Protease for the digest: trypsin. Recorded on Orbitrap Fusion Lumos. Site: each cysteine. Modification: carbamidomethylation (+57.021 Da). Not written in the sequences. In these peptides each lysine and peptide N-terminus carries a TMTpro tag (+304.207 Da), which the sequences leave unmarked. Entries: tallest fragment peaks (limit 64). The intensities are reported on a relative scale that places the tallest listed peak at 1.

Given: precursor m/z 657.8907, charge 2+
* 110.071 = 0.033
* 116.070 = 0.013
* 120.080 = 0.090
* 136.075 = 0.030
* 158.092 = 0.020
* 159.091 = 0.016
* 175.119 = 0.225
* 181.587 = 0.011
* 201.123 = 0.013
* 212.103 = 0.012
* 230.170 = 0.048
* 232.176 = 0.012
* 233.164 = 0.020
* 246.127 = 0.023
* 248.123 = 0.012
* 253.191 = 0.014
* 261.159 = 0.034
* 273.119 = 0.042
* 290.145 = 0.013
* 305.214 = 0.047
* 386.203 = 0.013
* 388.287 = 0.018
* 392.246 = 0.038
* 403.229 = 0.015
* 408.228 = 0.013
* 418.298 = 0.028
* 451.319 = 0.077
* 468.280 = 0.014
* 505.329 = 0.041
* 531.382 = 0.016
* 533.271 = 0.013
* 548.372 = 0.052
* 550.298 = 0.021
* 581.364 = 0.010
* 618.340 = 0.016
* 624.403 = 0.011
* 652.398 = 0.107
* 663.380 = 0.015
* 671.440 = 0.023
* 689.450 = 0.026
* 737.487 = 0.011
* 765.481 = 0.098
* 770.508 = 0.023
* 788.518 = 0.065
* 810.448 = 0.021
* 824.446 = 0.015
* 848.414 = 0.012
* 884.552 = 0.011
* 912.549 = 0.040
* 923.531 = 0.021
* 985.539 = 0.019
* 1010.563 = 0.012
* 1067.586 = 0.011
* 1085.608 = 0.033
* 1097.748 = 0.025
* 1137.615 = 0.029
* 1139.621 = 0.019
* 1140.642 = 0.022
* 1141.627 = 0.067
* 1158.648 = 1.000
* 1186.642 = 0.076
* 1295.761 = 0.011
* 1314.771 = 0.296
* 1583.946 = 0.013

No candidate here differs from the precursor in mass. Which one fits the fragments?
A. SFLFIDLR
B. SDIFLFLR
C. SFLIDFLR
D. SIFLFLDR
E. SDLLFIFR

Select D (SIFLFLDR). Matched b and y ions: 8 for A, 4 for B, 8 for C, 12 for D and 4 for E.

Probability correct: 99%
Identified fragments: 175.119 y1 +R, 290.145 y2 +D, 403.229 y3 +L, 550.298 y4 +F, 663.380 y5 +L, 810.448 y6 +F, 923.531 y7 +I, 392.246 b1 +S, 505.329 b2 +I, 652.398 b3 +F, 765.481 b4 +L, 912.549 b5 +F, 158.092 y1-17, 273.119 y2-17, 386.203 y3-17, 533.271 y4-17, 624.403 a3, 737.487 a4, 884.552 a5, 1314.771 p, 408.228 int(FLF), 120.080 F immonium, 305.214 tag ion